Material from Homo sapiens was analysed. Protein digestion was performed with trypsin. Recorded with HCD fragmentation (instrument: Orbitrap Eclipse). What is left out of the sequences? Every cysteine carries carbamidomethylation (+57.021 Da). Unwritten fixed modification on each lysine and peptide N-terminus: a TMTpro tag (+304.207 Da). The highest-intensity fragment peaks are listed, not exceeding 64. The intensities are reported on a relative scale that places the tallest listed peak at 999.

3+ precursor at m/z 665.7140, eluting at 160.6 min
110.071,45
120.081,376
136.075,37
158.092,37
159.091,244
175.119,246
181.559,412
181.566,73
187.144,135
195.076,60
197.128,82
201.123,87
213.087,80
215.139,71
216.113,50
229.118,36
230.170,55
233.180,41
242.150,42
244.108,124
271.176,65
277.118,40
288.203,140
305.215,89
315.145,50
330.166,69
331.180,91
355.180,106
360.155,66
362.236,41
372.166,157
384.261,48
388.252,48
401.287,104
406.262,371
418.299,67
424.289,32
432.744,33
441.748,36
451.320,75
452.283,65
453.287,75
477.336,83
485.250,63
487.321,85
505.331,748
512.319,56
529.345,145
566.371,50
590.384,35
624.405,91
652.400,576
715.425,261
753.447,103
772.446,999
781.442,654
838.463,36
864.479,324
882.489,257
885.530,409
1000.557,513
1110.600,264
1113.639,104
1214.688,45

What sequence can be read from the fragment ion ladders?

Precursor at m/z 665.7140 and 3+, hence neutral mass 1994.120 Da.

From a start of water plus a proton (19.018), the y ions read from the C-terminal end:
y1 175.119: +156.101 = R
y2 288.203: +113.084 = L/I
y3 401.287: +113.084 = L/I
y4 529.345: +128.058 = Q
y5 715.425: +186.080 = W
y6 772.446: +57.021 = G
y7 885.530: +113.084 = L/I
y8 1000.557: +115.027 = D
y9 1113.639: +113.082 = L/I
y10 1214.688: +101.049 = T
From the last y ion to the whole peptide (MH+): 780.44 = an unread stretch

From the N-terminus, the b series, with one proton (1.007) as its origin:
b1 406.262: +405.255 = T with the terminal +304.21
b2 505.331: +99.069 = V
b3 652.400: +147.069 = F
b4 781.442: +129.042 = E
b5 882.489: +101.047 = T
b7 1110.600: +228.111 = a mass that would fit D + L/I, or E + V, or M + P

The sequence assigned to this spectrum is TVFETLDIGWQLLR, and its computed mass is 1994.116 Da. These steps cannot tell L from I.

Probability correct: 99%
Fragment ions: 120.081 -> imm. F | 158.092 -> y1-NH3 | 159.091 -> imm. W | 175.119 -> y1 | 187.144 -> int(TL-CO) | 197.128 -> int(TL-H2O) | 201.123 -> int(LD-CO) | 215.139 -> int(TL) | 216.113 -> int(GW-CO) | 229.118 -> int(LD) | 242.150 -> int(QL) | 244.108 -> int(GW) | 271.176 -> y2-NH3 | 277.118 -> int(FE) | 288.203 -> y2 | 305.215 -> intact tag | 315.145 -> int(WQ) | 330.166 -> int(TLD) | 372.166 -> int(GWQ) | 384.261 -> y3-NH3 | 401.287 -> y3 | 406.262 -> b1 | 477.336 -> a2 | 485.250 -> int(IGWQ) | 487.321 -> b2-H2O | 505.331 -> b2 | 512.319 -> y4-NH3 | 529.345 -> y4 | 624.405 -> a3 | 652.400 -> b3 | 715.425 -> y5 | 753.447 -> a4 | 772.446 -> y6 | 781.442 -> b4 | 864.479 -> b5-H2O | 882.489 -> b5 | 885.530 -> y7 | 1000.557 -> y8 | 1110.600 -> b7 | 1113.639 -> y9 | 1214.688 -> y10